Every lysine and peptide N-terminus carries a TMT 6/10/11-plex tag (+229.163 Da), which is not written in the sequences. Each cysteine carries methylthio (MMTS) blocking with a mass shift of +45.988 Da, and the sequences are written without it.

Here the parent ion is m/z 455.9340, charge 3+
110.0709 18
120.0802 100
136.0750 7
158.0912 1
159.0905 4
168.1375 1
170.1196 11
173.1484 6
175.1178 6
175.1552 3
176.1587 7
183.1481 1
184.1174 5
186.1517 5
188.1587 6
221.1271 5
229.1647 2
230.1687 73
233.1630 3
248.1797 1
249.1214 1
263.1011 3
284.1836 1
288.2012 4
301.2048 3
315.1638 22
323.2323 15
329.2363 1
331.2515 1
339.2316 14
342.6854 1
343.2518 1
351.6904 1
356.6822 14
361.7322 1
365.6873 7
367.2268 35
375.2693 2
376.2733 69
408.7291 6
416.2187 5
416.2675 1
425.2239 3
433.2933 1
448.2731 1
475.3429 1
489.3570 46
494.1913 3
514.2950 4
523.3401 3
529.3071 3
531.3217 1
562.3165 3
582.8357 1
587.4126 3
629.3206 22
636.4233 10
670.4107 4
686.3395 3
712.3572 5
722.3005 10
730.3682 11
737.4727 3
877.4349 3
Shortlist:
  HFDTFLK (secure)
Molecular formula: C60[13C]8H102N12[15N]2O15
Theoretical neutral mass: 1364.7858 Da
Precursor mass error: -4.1 ppm
Backbone bonds with an ion: 6 of 6
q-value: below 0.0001
Fragment matches: 120.08 [Imm-F], 230.17 [tag ion], 376.27 [y1], 489.36 [y2], 367.23 [b1], 315.16 [b3++], 629.32 [b3], 110.07 [Imm-H], 339.23 [a1], 356.68 [b4-H2O++], 730.37 [b4], 636.42 [y3], 365.69 [b4++], 712.36 [b4-H2O], 184.12 [b1++], 221.13 [internal-TF-CO], 514.30 [b2], 737.47 [y4], 263.10 [internal-FD], 877.43 [b5], 249.12 [internal-TF]

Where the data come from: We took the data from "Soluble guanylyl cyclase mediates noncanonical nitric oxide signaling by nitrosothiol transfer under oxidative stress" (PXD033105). Species listed for the study: Mus musculus and Rattus norvegicus. Digestion: trypsin. Measured on Q Exactive HF.